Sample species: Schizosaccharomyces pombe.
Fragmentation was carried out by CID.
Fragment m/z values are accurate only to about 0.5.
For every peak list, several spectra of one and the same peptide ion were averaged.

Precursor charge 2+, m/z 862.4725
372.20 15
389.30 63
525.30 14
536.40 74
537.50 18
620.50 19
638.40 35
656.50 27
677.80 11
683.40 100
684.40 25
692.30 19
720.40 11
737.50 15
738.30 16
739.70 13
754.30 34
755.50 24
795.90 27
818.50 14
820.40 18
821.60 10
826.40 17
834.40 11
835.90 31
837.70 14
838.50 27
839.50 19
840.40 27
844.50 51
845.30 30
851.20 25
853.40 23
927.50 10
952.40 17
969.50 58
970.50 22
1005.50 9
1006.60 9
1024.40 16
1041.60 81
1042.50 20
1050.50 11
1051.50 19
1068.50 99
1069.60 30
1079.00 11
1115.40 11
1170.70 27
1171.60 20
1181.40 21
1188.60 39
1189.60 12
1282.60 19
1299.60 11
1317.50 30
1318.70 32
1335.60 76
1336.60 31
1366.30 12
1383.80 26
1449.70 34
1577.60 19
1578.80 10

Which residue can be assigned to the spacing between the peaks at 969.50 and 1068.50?
The distance between the peaks is 99.00, which fits the residue mass of valine (V), 99.07.

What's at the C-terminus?
Lysine (K).

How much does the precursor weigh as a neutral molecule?
1722.930 Da, from (m/z − 1.00728) × 2.

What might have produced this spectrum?
NLITTIVTNAFFNQK (confidence 99%)

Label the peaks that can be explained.
y3-NH3 372.20, y3 389.30, b5-H2O 525.30, y4 536.40, y4 iso1 537.50, b6-H2O 638.40, b6 656.50, y5 683.40, y5 iso1 684.40, y12^2 692.30, b7-H2O or y6-NH3 737.50, y6 754.30, b8-H2O 838.50, precursor-H2O^2 853.40, y8-NH3 or b9-H2O 952.40, y8 969.50, b10 1041.60, b10 iso1 1042.50, y9-H2O 1050.50, y9-NH3 1051.50, y9 1068.50, y9 iso1 1069.60, b11-H2O 1170.70, y10 1181.40, b11 1188.60, b11 iso1 1189.60, y11 1282.60, b12-NH3 1318.70, b12 1335.60, b12 iso1 1336.60, y12 1383.80, b13 1449.70